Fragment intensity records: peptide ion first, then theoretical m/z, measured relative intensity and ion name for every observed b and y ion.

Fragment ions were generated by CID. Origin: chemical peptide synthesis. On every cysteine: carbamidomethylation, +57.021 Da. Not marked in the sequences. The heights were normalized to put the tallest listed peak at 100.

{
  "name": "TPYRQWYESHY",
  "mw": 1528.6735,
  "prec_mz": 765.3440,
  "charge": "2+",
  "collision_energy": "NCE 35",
  "peak_list": [[319.1401,15,"y(2)"],[362.1711,2,"b(3)"],[406.1721,22,"y(3)"],[498.2403,2,"b(7)++"],[518.2722,7,"b(4)"],[535.2147,22,"y(4)"],[562.7616,7,"b(8)++"],[606.2776,5,"b(9)++"],[646.3307,10,"b(5)"],[666.2938,27,"y(9)++"],[674.8071,100,"b(10)++"],[698.2780,15,"y(5)"],[714.8202,9,"y(10)++"],[832.4100,19,"b(6)"],[884.3574,7,"y(6)"],[995.4734,26,"b(7)"],[1012.4159,3,"y(7)"],[1124.5160,55,"b(8)"],[1168.5171,5,"y(8)"],[1211.5480,38,"b(9)"],[1331.5803,2,"y(9)"],[1348.6069,2,"b(10)"]]
}

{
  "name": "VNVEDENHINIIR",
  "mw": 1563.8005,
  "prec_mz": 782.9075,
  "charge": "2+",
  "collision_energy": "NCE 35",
  "peak_list": [[288.2030,14,"y(2)"],[313.1870,9,"b(3)"],[383.2401,3,"y(6)++"],[401.2871,16,"y(3)"],[440.2616,3,"y(7)++"],[442.2296,4,"b(4)"],[469.2041,1,"b(8)++"],[504.7829,5,"y(8)++"],[515.3300,80,"y(4)"],[525.7462,3,"b(9)++"],[557.2566,10,"b(5)"],[562.2964,17,"y(9)++"],[582.7676,1,"b(10)++"],[626.8177,22,"y(10)++"],[628.4141,53,"y(5)"],[639.3097,4,"b(11)++"],[676.3519,85,"y(11)++"],[686.2991,7,"b(6)"],[733.3734,39,"y(12)++"],[765.4730,100,"y(6)"],[800.3421,4,"b(7)"],[879.5159,40,"y(7)"],[937.4010,35,"b(8)"],[1008.5585,48,"y(8)"],[1050.4851,52,"b(9)"],[1123.5854,55,"y(9)"],[1164.5280,18,"b(10)"],[1252.6281,33,"y(10)"],[1277.6121,19,"b(11)"],[1351.6964,12,"y(11)"],[1390.6962,28,"b(12)"]]
}

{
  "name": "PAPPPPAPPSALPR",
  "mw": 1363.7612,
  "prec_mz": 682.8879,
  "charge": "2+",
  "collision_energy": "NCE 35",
  "peak_list": [[266.1499,1,"b(3)"],[272.1717,1,"y(2)"],[363.2027,1,"b(4)"],[369.2189,1,"y(7)++"],[385.2558,1,"y(3)"],[453.2638,1,"y(9)++"],[456.2929,1,"y(4)"],[460.2554,1,"b(5)"],[501.7902,3,"y(10)++"],[550.3166,1,"y(11)++"],[557.3082,1,"b(6)"],[598.8430,100,"y(12)++"],[628.3453,1,"b(7)"],[634.3615,1,"y(13)++"],[640.3777,1,"y(6)"],[725.3981,1,"b(8)"],[737.4304,1,"y(7)"],[808.4676,1,"y(8)"],[822.4509,1,"b(9)"],[905.5203,1,"y(9)"],[980.5200,1,"b(11)"],[1002.5731,1,"y(10)"],[1093.6040,1,"b(12)"],[1099.6259,1,"y(11)"],[1190.6569,1,"b(13)"],[1196.6786,1,"y(12)"],[1267.7157,1,"y(13)"]]
}

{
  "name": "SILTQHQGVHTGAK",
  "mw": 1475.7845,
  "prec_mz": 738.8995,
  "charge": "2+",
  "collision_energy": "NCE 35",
  "peak_list": [[275.1714,10,"y(3)"],[314.2074,8,"b(3)"],[335.1876,4,"y(7)++"],[376.2191,18,"y(4)"],[399.2169,6,"y(8)++"],[404.7192,5,"b(7)++"],[415.2551,14,"b(4)"],[482.7642,5,"b(9)++"],[513.2780,24,"y(5)"],[531.7756,7,"y(10)++"],[543.3137,22,"b(5)"],[551.2936,11,"b(10)++"],[582.2994,89,"y(11)++"],[612.3464,8,"y(6)"],[630.3282,58,"b(12)++"],[638.8415,55,"y(12)++"],[665.8467,75,"b(13)++"],[669.3679,100,"y(7)"],[680.3726,42,"b(6)"],[695.3835,91,"y(13)++"],[797.4265,30,"y(8)"],[808.4312,35,"b(7)"],[865.4526,4,"b(8)"],[934.4854,67,"y(9)"],[964.5211,28,"b(9)"],[1062.5439,20,"y(10)"],[1101.5800,26,"b(10)"],[1163.5916,35,"y(11)"],[1202.6277,29,"b(11)"],[1259.6492,4,"b(12)"],[1276.6757,5,"y(12)"],[1330.6863,21,"b(13)"]]
}

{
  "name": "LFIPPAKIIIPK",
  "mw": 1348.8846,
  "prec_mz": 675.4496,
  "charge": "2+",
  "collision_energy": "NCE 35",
  "peak_list": [[244.1656,18,"y(2)"],[261.1598,26,"b(2)"],[356.2600,1,"y(6)++"],[357.2496,2,"y(3)"],[374.2438,6,"b(3)"],[384.2444,1,"b(7)++"],[440.3049,6,"y(8)++"],[440.7864,6,"b(8)++"],[470.3337,1,"y(4)"],[471.2966,2,"b(4)"],[488.8313,100,"y(9)++"],[497.3284,1,"b(9)++"],[545.3734,26,"y(10)++"],[568.3494,1,"b(5)"],[583.4178,2,"y(5)"],[602.3969,2,"b(11)++"],[618.9075,3,"y(11)++"],[639.3865,2,"b(6)"],[711.5127,1,"y(6)"],[767.4814,1,"b(7)"],[782.5499,1,"y(7)"],[879.6026,14,"y(8)"],[880.5655,10,"b(8)"],[976.6553,85,"y(9)"],[993.6495,5,"b(9)"],[1089.7394,5,"y(10)"],[1106.7336,40,"b(10)"],[1203.7864,1,"b(11)"],[1236.8079,1,"y(11)"]]
}

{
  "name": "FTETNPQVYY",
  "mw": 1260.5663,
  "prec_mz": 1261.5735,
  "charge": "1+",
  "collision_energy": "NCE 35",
  "peak_list": [[378.1660,1,"b(3)"],[444.2129,1,"y(3)"],[479.2137,1,"b(4)"],[572.2715,1,"y(4)"],[593.2566,4,"b(5)"],[669.3243,56,"y(5)"],[690.3093,2,"b(6)"],[783.3672,8,"y(6)"],[818.3679,8,"b(7)"],[884.4149,3,"y(7)"],[917.4363,100,"b(8)"],[1013.4575,2,"y(8)"],[1080.4996,77,"b(9)"],[1114.5051,1,"y(9)"]]
}

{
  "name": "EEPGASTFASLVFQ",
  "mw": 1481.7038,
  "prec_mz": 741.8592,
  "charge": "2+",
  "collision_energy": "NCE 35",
  "peak_list": [[259.0925,2,"b(2)"],[294.1448,41,"y(2)"],[356.1452,1,"b(3)"],[393.2133,15,"y(3)"],[413.1667,1,"b(4)"],[484.2038,9,"b(5)"],[506.2973,17,"y(4)"],[571.2358,8,"b(6)"],[593.3293,31,"y(5)"],[664.3665,30,"y(6)"],[672.2835,15,"b(7)"],[811.4349,14,"y(7)"],[819.3519,32,"b(8)"],[890.3890,41,"b(9)"],[912.4825,9,"y(8)"],[977.4211,21,"b(10)"],[999.5146,14,"y(9)"],[1070.5516,1,"y(10)"],[1090.5051,37,"b(11)"],[1127.5731,1,"y(11)"],[1189.5735,100,"b(12)"],[1224.6259,3,"y(12)"],[1336.6420,29,"b(13)"],[1353.6685,1,"y(13)"]]
}

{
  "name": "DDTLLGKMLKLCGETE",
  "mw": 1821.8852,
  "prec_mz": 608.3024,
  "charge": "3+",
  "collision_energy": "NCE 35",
  "peak_list": [[231.0612,4,"b(2)"],[249.1081,11,"y(2)"],[332.1089,4,"b(3)"],[372.2003,1,"b(7)++"],[378.1507,1,"y(3)"],[435.1722,4,"y(4)"],[445.1929,5,"b(4)"],[475.2366,2,"y(8)++"],[494.2626,6,"b(9)++"],[540.7568,4,"y(9)++"],[558.2770,17,"b(5)"],[558.3101,17,"b(10)++"],[595.2028,6,"y(5)"],[614.8521,5,"b(11)++"],[615.2985,5,"b(6)"],[633.3151,15,"y(11)++"],[689.8571,19,"y(12)++"],[694.8674,23,"b(12)++"],[708.2869,5,"y(6)"],[723.3782,6,"b(13)++"],[743.3934,3,"b(7)"],[746.3991,8,"y(13)++"],[787.8995,67,"b(14)++"],[796.9230,13,"y(14)++"],[836.3818,5,"y(7)"],[838.4233,100,"b(15)++"],[854.4364,1,"y(15)++"],[874.4339,3,"b(8)"],[949.4659,1,"y(8)"],[987.5179,11,"b(9)"],[1080.5063,1,"y(9)"],[1115.6129,1,"b(10)"]]
}

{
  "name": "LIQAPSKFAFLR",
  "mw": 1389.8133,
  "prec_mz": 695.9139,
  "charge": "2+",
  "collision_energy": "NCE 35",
  "peak_list": [[227.1754,4,"b(2)"],[288.2030,1,"y(2)"],[355.2340,14,"b(3)"],[391.2396,1,"y(6)++"],[426.2711,7,"b(4)"],[434.7556,1,"y(7)++"],[435.2714,3,"y(3)"],[443.2633,1,"b(8)++"],[483.2820,12,"y(8)++"],[506.3085,6,"y(4)"],[518.8005,11,"y(9)++"],[523.3239,1,"b(5)"],[552.3160,1,"b(10)++"],[582.8298,28,"y(10)++"],[608.8581,1,"b(11)++"],[610.3559,1,"b(6)"],[639.3719,10,"y(11)++"],[653.3770,13,"y(5)"],[738.4509,1,"b(7)"],[781.4719,3,"y(6)"],[868.5040,5,"y(7)"],[885.5193,3,"b(8)"],[956.5564,1,"b(9)"],[965.5567,100,"y(8)"],[1036.5939,30,"y(9)"],[1103.6248,1,"b(10)"],[1164.6523,14,"y(10)"],[1216.7089,2,"b(11)"],[1277.7365,1,"y(11)"]]
}

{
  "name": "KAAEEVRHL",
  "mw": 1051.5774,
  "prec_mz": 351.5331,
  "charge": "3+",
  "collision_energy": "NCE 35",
  "peak_list": [[132.1019,10,"y(1)"],[136.0919,1,"b(3)++"],[200.1394,1,"b(2)"],[213.1346,1,"y(3)++"],[262.6688,100,"y(4)++"],[265.1345,2,"b(5)++"],[269.1608,4,"y(2)"],[271.1765,8,"b(3)"],[314.6687,5,"b(6)++"],[327.1901,12,"y(5)++"],[391.7114,10,"y(6)++"],[392.7192,6,"b(7)++"],[400.2191,3,"b(4)"],[425.2619,16,"y(3)"],[427.2299,15,"y(7)++"],[461.2487,25,"b(8)++"],[462.7485,54,"y(8)++"],[524.3303,3,"y(4)"],[529.2617,14,"b(5)"],[653.3729,1,"y(5)"],[782.4155,1,"y(6)"],[784.4312,1,"b(7)"]]
}

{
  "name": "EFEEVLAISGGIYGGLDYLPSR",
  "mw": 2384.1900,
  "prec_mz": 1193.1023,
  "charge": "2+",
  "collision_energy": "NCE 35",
  "peak_list": [[359.2037,23,"y(3)"],[406.1609,9,"b(3)"],[472.2878,19,"y(4)"],[535.2035,10,"b(4)"],[627.3299,11,"y(11)++"],[634.2719,10,"b(5)"],[635.3511,11,"y(5)"],[684.3513,8,"y(13)++"],[747.3560,17,"b(6)"],[750.3781,20,"y(6)"],[784.4094,6,"y(15)++"],[818.3931,34,"b(7)"],[819.9279,5,"y(16)++"],[863.4622,17,"y(7)"],[876.4700,10,"y(17)++"],[920.4836,30,"y(8)"],[926.0042,19,"y(18)++"],[931.4771,45,"b(8)"],[977.5051,67,"y(9)"],[990.5255,24,"y(19)++"],[1018.5092,40,"b(9)"],[1055.0468,16,"y(20)++"],[1075.5306,22,"b(10)"],[1128.5809,78,"y(21)++"],[1132.5521,44,"b(11)"],[1140.5684,100,"y(10)"],[1245.6361,34,"b(12)"],[1253.6525,19,"y(11)"],[1310.6740,27,"y(12)"],[1367.6954,54,"y(13)"],[1408.6995,32,"b(13)"],[1454.7274,97,"y(14)"],[1465.7209,49,"b(14)"],[1522.7424,9,"b(15)"],[1567.8115,19,"y(15)"],[1635.8264,33,"b(16)"],[1638.8486,9,"y(16)"],[1750.8534,13,"b(17)"],[1751.9326,12,"y(17)"],[1851.0011,3,"y(18)"],[1913.9167,26,"b(18)"],[1980.0437,2,"y(19)"]]
}

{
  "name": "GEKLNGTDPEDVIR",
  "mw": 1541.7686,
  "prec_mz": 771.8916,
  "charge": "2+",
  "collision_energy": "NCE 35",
  "peak_list": [[288.2030,1,"y(2)"],[315.1663,2,"b(3)"],[387.2714,10,"y(3)"],[408.1983,1,"b(8)++"],[422.2140,1,"y(7)++"],[428.2504,12,"b(4)"],[501.2485,1,"y(9)++"],[502.2984,7,"y(4)"],[521.2460,1,"b(10)++"],[542.2933,7,"b(5)"],[558.2700,1,"y(10)++"],[599.3148,2,"b(6)"],[628.2937,1,"b(12)++"],[631.3409,1,"y(5)"],[678.8595,22,"y(12)++"],[700.3624,4,"b(7)"],[728.3937,100,"y(6)"],[743.3808,5,"y(13)++"],[815.3893,46,"b(8)"],[843.4207,12,"y(7)"],[912.4421,1,"b(9)"],[944.4683,7,"y(8)"],[1001.4898,24,"y(9)"],[1041.4847,3,"b(10)"],[1115.5327,37,"y(10)"],[1156.5117,8,"b(11)"],[1228.6168,17,"y(11)"],[1255.5801,2,"b(12)"],[1356.7118,1,"y(12)"],[1368.6642,4,"b(13)"]]
}

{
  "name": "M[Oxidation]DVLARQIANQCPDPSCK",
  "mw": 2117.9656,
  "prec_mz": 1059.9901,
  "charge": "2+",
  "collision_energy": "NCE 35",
  "peak_list": [[307.1435,1,"y(2)"],[362.1380,1,"b(3)"],[394.1755,3,"y(3)"],[475.2221,1,"b(4)"],[491.2282,99,"y(4)"],[553.2237,1,"y(9)++"],[606.2552,2,"y(5)"],[645.2843,1,"y(11)++"],[702.3604,3,"b(6)"],[703.3079,15,"y(6)"],[708.8398,1,"b(12)++"],[709.3136,1,"y(12)++"],[787.3641,1,"y(13)++"],[814.8796,1,"b(14)++"],[822.8827,3,"y(14)++"],[830.4189,2,"b(7)"],[863.3386,13,"y(7)"],[863.4060,13,"b(15)++"],[879.4247,10,"y(15)++"],[928.9589,57,"y(16)++"],[943.5030,14,"b(8)"],[986.9373,2,"b(17)++"],[991.3972,5,"y(8)"],[1014.5401,23,"b(9)"],[1105.4401,8,"y(9)"],[1128.5830,9,"b(10)"],[1176.4772,14,"y(10)"],[1256.6416,12,"b(11)"],[1289.5613,2,"y(11)"],[1416.6722,19,"b(12)"],[1417.6199,9,"y(12)"],[1513.7250,1,"b(13)"],[1573.7209,1,"y(13)"],[1628.7520,100,"b(14)"],[1644.7581,1,"y(14)"],[1725.8047,1,"b(15)"],[1757.8422,1,"y(15)"],[1812.8367,1,"b(16)"]]
}